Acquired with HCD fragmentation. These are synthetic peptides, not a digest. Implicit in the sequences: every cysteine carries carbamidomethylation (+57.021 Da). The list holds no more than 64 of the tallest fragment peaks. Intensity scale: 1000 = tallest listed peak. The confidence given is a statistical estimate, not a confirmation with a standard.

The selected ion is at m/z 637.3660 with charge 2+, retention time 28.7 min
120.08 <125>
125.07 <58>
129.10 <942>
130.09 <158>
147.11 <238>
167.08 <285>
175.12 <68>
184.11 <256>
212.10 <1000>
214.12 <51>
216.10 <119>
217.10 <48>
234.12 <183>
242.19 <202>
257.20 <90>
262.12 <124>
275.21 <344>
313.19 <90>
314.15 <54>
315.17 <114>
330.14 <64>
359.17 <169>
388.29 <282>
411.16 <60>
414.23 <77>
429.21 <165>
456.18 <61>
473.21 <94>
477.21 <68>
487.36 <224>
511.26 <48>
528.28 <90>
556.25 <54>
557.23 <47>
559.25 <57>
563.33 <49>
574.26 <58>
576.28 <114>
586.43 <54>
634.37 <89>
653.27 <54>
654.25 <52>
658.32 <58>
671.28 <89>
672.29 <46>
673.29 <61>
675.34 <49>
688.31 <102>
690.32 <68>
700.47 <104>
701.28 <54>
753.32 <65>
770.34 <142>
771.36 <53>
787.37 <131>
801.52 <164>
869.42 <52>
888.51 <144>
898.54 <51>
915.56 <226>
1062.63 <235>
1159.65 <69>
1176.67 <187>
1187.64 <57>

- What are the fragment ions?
  147.11 (y(1) +K), 275.21 (y(2) +K), 388.29 (y(3) +L), 487.36 (y(4) +V), 586.43 (y(5) +V), 700.47 (y(6) +N), 801.52 (y(7) +T), 915.56 (y(8) +N), 1062.63 (y(9) +F), 1176.67 (y(10) +N), 212.10 (b(2) +PN), 359.17 (b(3) +F), 473.21 (b(4) +N), 574.26 (b(5) +T), 688.31 (b(6) +N), 787.37 (b(7) +V), 129.10 (y(1)-18), 130.09 (y(1)-17), 257.20 (y(2)-18), 898.54 (y(8)-17), 1159.65 (y(10)-17), 456.18 (b(4)-17), 556.25 (b(5)-18), 557.23 (b(5)-17), 671.28 (b(6)-17), 770.34 (b(7)-17), 869.42 (b(8)-17), 184.11 (a(2)), 214.12 (internal NV), 216.10 (internal NT), 234.12 (internal NF-28), 242.19 (internal LK), 262.12 (internal NF), 313.19 (internal NVV), 315.17 (internal TNV), 330.14 (internal NTN), 414.23 (internal TNVV), 429.21 (internal NTNV), 477.21 (internal NFNT), 120.08 (immonium F)

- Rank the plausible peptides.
  PNFNTNVVLKK (99%)

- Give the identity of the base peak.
  m/z 212.10 corresponds to b(2), i.e. the first 2 residues (PN), charge 1+.